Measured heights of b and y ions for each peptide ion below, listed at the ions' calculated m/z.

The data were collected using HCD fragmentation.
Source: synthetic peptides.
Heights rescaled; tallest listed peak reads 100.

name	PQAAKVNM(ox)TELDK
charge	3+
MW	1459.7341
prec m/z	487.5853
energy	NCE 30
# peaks
147.113|61 y1, 226.119|81 b2, 248.648|1 b5++, 262.140|33 y2, 297.156|16 b3,
298.182|4 b6++, 355.203|2 b7++, 368.193|14 b4, 375.224|20 y3, 376.678|1 y6++,
428.721|2 b8++, 433.700|3 y7++, 479.245|8 b9++, 496.288|8 b5, 504.266|11 y4,
543.766|15 b10++, 547.282|19 y9++, 582.800|27 y10++, 595.356|7 b6, 600.308|8 b11++,
605.314|19 y5, 618.319|100 y11++, 657.822|13 b12++, 682.348|47 y12++, 709.399|3 b7,
752.349|8 y6, 856.435|2 b8, 866.392|20 y7, 965.461|16 y8, 1093.556|3 y9,
1164.593|3 y10
//

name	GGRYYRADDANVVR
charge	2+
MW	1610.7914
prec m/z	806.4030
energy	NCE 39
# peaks
115.050|6 b2, 175.119|100 y1, 271.151|26 b3, 274.187|9 y2, 373.256|10 y3,
434.215|7 b4, 487.299|4 y4, 508.268|2 y9++, 527.739|42 b9++, 558.336|99 y5,
563.257|2 b10++, 589.799|3 y10++, 597.278|6 b5, 620.279|32 b11++, 669.813|9 b12++,
671.331|3 y11++, 673.363|63 y6, 719.347|14 b13++, 753.379|6 b6, 788.390|19 y7,
824.416|8 b7, 859.427|25 y8, 939.443|20 b8, 1054.470|10 b9, 1125.507|3 b10,
1437.687|4 b13
//

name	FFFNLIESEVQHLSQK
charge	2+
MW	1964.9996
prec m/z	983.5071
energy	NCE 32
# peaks
147.113|9 y1, 275.171|6 y2, 295.144|100 b2, 362.203|40 y3, 442.213|20 b3,
475.287|23 y4, 556.255|31 b4, 592.799|3 y10++, 612.346|55 y5, 649.341|6 y11++,
669.340|43 b5, 705.883|4 y12++, 740.405|22 y6, 762.904|7 y13++, 782.424|8 b6,
836.439|9 y14++, 839.473|29 y7, 909.973|2 y15++, 910.454|10 b15++, 911.466|5 b7,
968.516|17 y8, 1055.548|56 y9, 1184.591|92 y10, 1297.675|70 y11, 1410.759|19 y12,
1491.727|3 b12, 1524.802|12 y13, 1604.811|2 b13, 1671.870|4 y14
//

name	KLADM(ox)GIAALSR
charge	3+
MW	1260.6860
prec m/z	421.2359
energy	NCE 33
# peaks
175.119|14 y1, 242.186|2 b2, 262.151|13 y2, 288.147|11 b5++, 313.223|3 b3,
316.657|2 b6++, 375.235|22 y3, 428.250|18 b4, 446.272|35 y4, 517.309|100 y5,
575.286|3 b5, 630.393|2 y6, 632.307|25 b6, 687.415|3 y7, 745.391|5 b7,
816.428|2 b8
//

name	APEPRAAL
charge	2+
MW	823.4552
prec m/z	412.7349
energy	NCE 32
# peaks
132.102|4 y1, 169.097|11 b2, 264.169|1 y5++, 298.140|1 b3, 311.669|3 b6++,
377.216|21 y7++, 430.277|1 y4, 527.330|100 y5, 622.331|2 b6, 656.373|23 y6,
753.425|11 y7
//

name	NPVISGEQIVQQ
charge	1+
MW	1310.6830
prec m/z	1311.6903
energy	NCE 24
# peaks
212.103|2 b2, 275.135|7 y2, 311.171|9 b3, 374.203|5 y3, 424.255|16 b4,
487.287|3 y4, 511.287|9 b5, 568.309|2 b6, 615.346|13 y5, 697.352|18 b7,
744.389|2 y6, 801.410|10 y7, 825.410|47 b8, 888.442|27 y8, 938.494|100 b9,
1001.526|14 y9, 1037.563|91 b10, 1100.595|3 y10, 1165.621|46 b11, 1197.647|11 y11
//

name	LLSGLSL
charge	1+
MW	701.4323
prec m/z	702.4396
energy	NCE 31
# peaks
219.134|55 y2, 227.175|42 b2, 314.207|19 b3, 371.229|100 b4, 476.271|14 y5,
484.313|15 b5, 571.345|14 b6
//

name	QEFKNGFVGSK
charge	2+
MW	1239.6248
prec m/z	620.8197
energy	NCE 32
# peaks
147.113|43 y1, 234.145|35 y2, 258.108|36 b2, 291.166|99 y3, 390.235|45 y4,
405.177|10 b3, 418.735|15 y8++, 492.269|25 y9++, 533.272|2 b4, 537.303|9 y5,
556.790|6 y10++, 594.325|61 y6, 647.315|2 b5, 704.336|2 b6, 708.367|100 y7,
836.462|48 y8, 851.405|4 b7, 950.473|3 b8, 983.531|67 y9, 1112.573|7 y10
//

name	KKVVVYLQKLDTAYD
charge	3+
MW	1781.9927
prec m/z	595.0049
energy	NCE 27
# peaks
129.102|3 b2++, 134.045|23 y1, 257.197|2 b2, 297.108|32 y2, 356.266|3 b3,
359.237|1 b6++, 415.779|2 b7++, 455.334|5 b4, 554.402|10 b5, 600.397|2 b10++,
657.911|5 b11++, 708.435|9 b12++, 717.466|7 b6, 743.953|100 b13++, 825.485|17 b14++,
830.550|4 b7, 953.457|3 y8, 958.608|3 b8
//

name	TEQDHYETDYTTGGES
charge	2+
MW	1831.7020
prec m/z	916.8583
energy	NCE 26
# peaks
231.098|16 b2, 235.092|26 y2, 292.114|17 y3, 349.135|47 y4, 450.183|80 y5,
474.183|7 b4, 551.231|55 y6, 560.215|14 b9++, 611.242|14 b5, 641.747|18 b10++,
692.270|22 b11++, 714.294|12 y7, 742.794|8 b12++, 771.305|19 b13++, 774.305|28 b6,
799.816|25 b14++, 864.337|25 b15++, 903.348|55 b7, 1004.396|33 b8, 1119.422|97 b9,
1282.486|100 b10, 1383.534|67 b11, 1484.581|26 b12, 1541.603|12 b13, 1598.624|15 b14
//

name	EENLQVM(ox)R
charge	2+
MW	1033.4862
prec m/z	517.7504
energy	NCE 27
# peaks
175.119|30 y1, 259.092|32 b2, 322.154|56 y2, 331.686|4 y5++, 373.135|21 b3,
388.708|4 y6++, 421.223|87 y3, 486.219|4 b4, 549.281|100 y4, 662.365|23 y5,
776.408|22 y6
//

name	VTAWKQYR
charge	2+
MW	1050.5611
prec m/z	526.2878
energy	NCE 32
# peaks
175.119|10 y1, 201.123|21 b2, 272.160|3 b3, 297.672|5 y4++, 338.182|11 y2,
390.711|37 y5++, 426.230|54 y6++, 458.240|3 b4, 466.241|44 y3, 476.754|100 y7++,
594.336|82 y4, 714.393|2 b6, 780.415|62 y5, 851.452|86 y6, 952.500|24 y7
//

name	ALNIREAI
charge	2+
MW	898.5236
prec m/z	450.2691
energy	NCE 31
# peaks
132.102|8 y1, 185.128|13 b2, 203.139|2 y2, 299.171|3 b3, 488.283|14 y4,
568.357|1 b5, 601.367|17 y5, 697.399|7 b6, 715.410|100 y6, 768.436|6 b7,
828.494|7 y7
//

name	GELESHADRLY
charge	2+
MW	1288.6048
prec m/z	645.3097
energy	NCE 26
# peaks
182.081|8 y1, 187.071|30 b2, 295.165|3 y2, 300.155|31 b3, 387.698|17 y6++,
429.198|13 b4, 431.214|38 y7++, 451.266|19 y3, 495.736|35 y8++, 498.231|47 b9++,
516.230|6 b5, 552.278|100 y9++, 554.773|67 b10++, 566.293|26 y4, 616.799|11 y10++,
637.330|67 y5, 653.289|19 b6, 724.326|12 b7, 774.389|51 y6, 839.353|9 b8,
861.421|79 y7, 990.464|38 y8, 995.454|5 b9, 1103.548|13 y9, 1108.538|2 b10
//